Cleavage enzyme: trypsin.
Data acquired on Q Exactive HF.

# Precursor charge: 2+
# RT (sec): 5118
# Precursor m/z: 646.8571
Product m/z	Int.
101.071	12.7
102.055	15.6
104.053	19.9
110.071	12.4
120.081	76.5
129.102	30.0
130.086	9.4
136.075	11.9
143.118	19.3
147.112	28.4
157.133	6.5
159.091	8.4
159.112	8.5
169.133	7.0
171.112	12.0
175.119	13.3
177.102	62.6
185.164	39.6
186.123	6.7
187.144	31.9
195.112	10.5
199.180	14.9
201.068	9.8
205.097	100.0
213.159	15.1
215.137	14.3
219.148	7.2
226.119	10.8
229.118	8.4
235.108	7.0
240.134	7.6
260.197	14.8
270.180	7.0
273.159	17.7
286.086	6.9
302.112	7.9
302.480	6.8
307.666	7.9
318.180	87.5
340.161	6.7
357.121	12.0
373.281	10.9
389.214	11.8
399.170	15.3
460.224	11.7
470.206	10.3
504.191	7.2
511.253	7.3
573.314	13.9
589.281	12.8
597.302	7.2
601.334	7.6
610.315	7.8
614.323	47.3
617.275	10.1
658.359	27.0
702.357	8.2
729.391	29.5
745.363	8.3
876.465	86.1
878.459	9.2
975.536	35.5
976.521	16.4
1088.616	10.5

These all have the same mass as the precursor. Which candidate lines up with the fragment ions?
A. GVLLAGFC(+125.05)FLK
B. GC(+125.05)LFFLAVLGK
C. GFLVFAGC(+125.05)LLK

Chosen: C (GFLVFAGC(+125.05)LLK). b and y ions matched: 3 for A, 3 for B and 11 for C.

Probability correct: 99%
What each peak is: 120.08 = F immonium, 129.10 = y1-H2O, 130.09 = y1-NH3, 147.11 = y1, 177.10 = a2, 185.16 = LV-CO internal, 205.10 = b2, 213.16 = LV internal, 260.20 = y2, 286.09 = GC(+125.05) internal, 318.18 = b3, 357.12 = AGC(+125.05) internal, 373.28 = y3, 399.17 = GC(+125.05)L internal, 470.21 = AGC(+125.05)L internal, 504.19 = FAGC(+125.05) internal, 601.33 = y4, 658.36 = y5, 729.39 = y6, 876.47 = y7, 975.54 = y8, 1088.62 = y9